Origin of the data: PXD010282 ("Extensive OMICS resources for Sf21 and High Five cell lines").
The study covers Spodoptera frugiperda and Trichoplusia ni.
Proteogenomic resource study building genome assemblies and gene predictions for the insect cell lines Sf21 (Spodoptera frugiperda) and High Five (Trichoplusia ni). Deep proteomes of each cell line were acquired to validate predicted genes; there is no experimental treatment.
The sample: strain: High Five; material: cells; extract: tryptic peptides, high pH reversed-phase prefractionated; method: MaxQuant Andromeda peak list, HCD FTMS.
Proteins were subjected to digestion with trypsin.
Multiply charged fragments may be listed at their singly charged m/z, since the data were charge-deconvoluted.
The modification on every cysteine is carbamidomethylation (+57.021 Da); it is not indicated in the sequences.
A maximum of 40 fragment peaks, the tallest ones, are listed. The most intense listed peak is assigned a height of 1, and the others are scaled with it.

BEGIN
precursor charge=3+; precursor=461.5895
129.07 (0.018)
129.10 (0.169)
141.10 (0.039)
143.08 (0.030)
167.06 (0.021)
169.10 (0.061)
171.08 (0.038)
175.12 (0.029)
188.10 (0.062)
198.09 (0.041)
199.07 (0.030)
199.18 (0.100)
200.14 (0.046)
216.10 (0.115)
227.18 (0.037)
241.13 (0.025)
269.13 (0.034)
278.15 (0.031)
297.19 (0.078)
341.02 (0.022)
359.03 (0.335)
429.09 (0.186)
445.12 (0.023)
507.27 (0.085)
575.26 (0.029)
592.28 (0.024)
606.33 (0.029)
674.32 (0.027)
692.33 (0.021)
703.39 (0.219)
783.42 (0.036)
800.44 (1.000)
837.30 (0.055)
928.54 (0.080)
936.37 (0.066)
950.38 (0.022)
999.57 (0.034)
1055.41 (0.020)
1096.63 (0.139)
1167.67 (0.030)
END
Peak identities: 175.12 [y(1)+]; 507.27 [y(4)+]; 606.33 [y(5)+]; 703.39 [y(6)+]; 800.44 [y(7)+]; 928.54 [y(8)+]; 999.57 [y(9)+]; 1096.63 [y(10)+]; 1167.67 [y(11)+]; 216.10 [b(2)+]; 783.42 [y(7)-NH3+]; 198.09 [b(2)-H2O+]; 199.07 [b(2)-NH3+]; 269.13 [b(3)-H2O+]; 188.10 [a(2)+]; 141.10 [int AP-CO]; 169.10 [int AP]; 200.14 [int AK]; 297.19 [int PAK]
Call: NTAPAKPPVANFR, firm
Modified residues: none
Chemical formula: C62H99N19O17
Monoisotopic mass: 1381.7466 Da
Error: +0.0 ppm
Cleavages seen: 9 of 12
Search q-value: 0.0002
Organism: Trichoplusia ni
Measured neutral mass: 1381.747 Da